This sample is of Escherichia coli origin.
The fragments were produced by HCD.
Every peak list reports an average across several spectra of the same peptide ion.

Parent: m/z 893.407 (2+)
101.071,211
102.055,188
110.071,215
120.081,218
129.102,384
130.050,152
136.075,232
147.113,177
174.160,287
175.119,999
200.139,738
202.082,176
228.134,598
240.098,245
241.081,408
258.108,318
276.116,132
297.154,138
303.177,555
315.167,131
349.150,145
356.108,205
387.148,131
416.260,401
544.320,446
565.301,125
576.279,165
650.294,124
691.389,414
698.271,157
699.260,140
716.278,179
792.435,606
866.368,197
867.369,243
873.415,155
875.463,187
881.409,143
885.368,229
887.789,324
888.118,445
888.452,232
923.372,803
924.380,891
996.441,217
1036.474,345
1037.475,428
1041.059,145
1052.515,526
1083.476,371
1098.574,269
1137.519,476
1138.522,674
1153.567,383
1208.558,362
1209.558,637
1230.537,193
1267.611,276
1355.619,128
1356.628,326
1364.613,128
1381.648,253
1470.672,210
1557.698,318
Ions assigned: 102.06 immonium E; 120.08 immonium F; 175.12 y1; 200.14 a2; 228.13 b2; 297.15 b3-H2O; 315.17 b3; 349.15 int SNF; 576.28 b5; 650.29 y5; 866.37 y7; 1036.47 y9; 1037.48 y9 13C
Top hit: NLSNFAS[Oxidation]LGSEC[Carbamidomethyl]TVDR
Conf.: 99%
Mods: oxidation on S7 and carbamidomethylation on C12
Backbone bonds with an ion: 7 of 15